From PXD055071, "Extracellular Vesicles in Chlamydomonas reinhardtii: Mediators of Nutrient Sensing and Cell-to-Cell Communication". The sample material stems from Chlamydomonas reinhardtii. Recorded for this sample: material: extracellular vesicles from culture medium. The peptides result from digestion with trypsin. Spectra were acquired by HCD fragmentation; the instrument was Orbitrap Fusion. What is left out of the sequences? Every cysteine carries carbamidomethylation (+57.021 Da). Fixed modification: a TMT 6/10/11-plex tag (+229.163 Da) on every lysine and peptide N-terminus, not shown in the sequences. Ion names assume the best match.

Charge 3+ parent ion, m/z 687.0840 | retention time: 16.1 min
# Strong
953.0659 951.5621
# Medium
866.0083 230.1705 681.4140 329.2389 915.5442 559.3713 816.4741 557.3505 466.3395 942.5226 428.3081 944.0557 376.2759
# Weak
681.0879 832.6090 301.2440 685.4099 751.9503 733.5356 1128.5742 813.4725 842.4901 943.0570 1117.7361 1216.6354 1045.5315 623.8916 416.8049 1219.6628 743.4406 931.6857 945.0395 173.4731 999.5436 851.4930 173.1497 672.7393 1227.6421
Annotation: {"376.2759": "y1", "733.5356": "y2", "832.6090": "y3", "416.8049": "y3^2+", "466.3395": "y4^2+", "1117.7361": "y6", "559.3713": "y6^2+", "623.8916": "y7^2+", "751.9503": "y9^2+", "816.4741": "y10^2+", "866.0083": "y11^2+", "329.2389": "b1", "428.3081": "b2", "557.3505": "b3", "685.4099": "b4", "813.4725": "b5", "1128.5742": "b8", "1227.6421": "b9", "842.4901": "b11^2+", "743.4406": "y9-NH3^2+", "301.2440": "a1", "681.0879": "p-H2O^3+", "681.4140": "p-NH3^3+", "230.1705": "tag ion"}
What it could be:
  VVEQQEGEVVKK, almost certain, 99%
Precursor mass error: +0.4 ppm; Explained intensity: 53%; Bond coverage: 10 of 11; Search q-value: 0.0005; Protein match: Uncharacterized protein (CHLRE_09g409350v5, A0A2K3DFI2); Neutral mass: 2058.230 Da